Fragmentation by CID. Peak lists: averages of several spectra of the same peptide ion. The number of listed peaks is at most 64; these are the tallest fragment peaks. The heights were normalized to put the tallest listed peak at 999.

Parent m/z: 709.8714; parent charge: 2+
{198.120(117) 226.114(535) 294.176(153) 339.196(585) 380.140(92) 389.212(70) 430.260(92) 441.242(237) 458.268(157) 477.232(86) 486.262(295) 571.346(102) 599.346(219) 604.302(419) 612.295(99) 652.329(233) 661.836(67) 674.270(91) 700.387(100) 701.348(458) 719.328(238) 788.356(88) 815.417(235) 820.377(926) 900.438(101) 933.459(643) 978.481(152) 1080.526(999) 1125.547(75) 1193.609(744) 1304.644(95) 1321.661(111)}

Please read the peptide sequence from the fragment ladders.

Precursor m/z 709.8714 at 2+ works out to 1417.728 Da neutral mass.

y series read C-terminus first; origin at water plus a proton (19.018):
y2 294.176: +275.158 = a gap, perhaps F + K
y3 441.242: +147.066 = F
y4 604.302: +163.060 = Y
y5 719.328: +115.026 = D
y6 820.377: +101.049 = T
y7 933.459: +113.082 = L/I
y8 1080.526: +147.067 = F
y9 1193.609: +113.083 = L/I
y10 1321.661: +128.052 = Q
Subtracting the last y ion from MH+: 97.07 = P

b ladder, read from the N-terminal end, beginning with a proton (1.007):
b2 226.114: +225.107 = a gap, perhaps P + Q
b3 339.196: +113.082 = L/I
b4 486.262: +147.066 = F
b5 599.346: +113.084 = L/I
b6 700.387: +101.041 = T
b7 815.417: +115.030 = D
b8 978.481: +163.064 = Y
b9 1125.547: +147.066 = F
From the last b ion up to MH+ less water: 275.18 = a gap, perhaps F + K

So far the sequence reads PQLFLTDYF(275.158 Da), with masses in place of the unread parts. L stands for leucine or isoleucine, which have the same mass.

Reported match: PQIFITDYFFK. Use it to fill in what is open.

The gap of 275.158 is FK, calculated 275.163.
Whole peptide: calculated 1417.728 Da, measured 1417.728.

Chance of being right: 99%
Fragment ions:
294.18  y2+
441.24  y3+
604.30  y4+
719.33  y5+
820.38  y6+
933.46  y7+
1080.53  y8+
1193.61  y9+
1321.66  y10+
226.11  b2+
339.20  b3+
486.26  b4+
599.35  b5+
700.39  b6+
815.42  b7+
978.48  b8+
1125.55  b9+
1304.64  y10-NH3+
652.33  y10-H2O++
198.12  a2+
458.27  a4+
571.35  a5+
701.35  precursor-NH3++
380.14  int(TDY)
389.21  int(QIF)
477.23  int(FITD)